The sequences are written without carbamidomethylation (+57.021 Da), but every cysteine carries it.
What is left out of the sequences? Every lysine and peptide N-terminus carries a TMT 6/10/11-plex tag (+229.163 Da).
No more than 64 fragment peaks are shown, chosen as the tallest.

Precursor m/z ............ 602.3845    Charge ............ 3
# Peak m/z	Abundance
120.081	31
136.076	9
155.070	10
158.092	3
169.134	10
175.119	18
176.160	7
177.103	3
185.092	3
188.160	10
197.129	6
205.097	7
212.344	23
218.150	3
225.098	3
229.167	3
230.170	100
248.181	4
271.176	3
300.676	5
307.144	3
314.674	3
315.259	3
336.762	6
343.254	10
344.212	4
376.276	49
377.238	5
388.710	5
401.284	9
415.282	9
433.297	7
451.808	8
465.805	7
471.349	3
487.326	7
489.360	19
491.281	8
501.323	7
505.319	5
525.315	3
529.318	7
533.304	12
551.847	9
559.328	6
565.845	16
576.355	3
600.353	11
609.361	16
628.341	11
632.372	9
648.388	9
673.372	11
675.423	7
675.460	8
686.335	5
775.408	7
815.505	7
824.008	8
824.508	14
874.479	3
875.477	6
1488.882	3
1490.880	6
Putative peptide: LKETAESVLK [99%]
Calculated monoisotopic mass: 1804.1278 Da
Precursor mass error: +2.1 ppm
Backbone bonds with an ion: 8 of 9
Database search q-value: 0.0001
Species: Mus musculus
Residues whose order the peaks leave open: K2-E3
Peak assignments: 230.170 [whole tag] | 315.259 [a1] | 343.254 [b1] | 376.276 [y1] | 415.282 [b3++] | 465.805 [b4++] | 471.349 [y2-H2O] | 489.360 [y2] | 501.323 [b5++] | 565.845 [b6++] | 600.353 [b7-H2O++] | 609.361 [b7++] | 675.460 [y4]
Probably co-isolated: NFHFVHSSADVDSVVSGTLR, 4+, precursor 601.56. Ions: 175.119 [y1] | 491.281 [b2] | 533.304 [y5] | 628.341 [b3] | 632.372 [y6] | 775.408 [b4] | 874.479 [b5]

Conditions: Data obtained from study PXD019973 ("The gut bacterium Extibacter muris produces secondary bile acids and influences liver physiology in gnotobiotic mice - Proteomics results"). Organism: Mus musculus. The sample: material: liver. Proteins were subjected to digestion with trypsin. Mass spectrometer used: Q Exactive HF.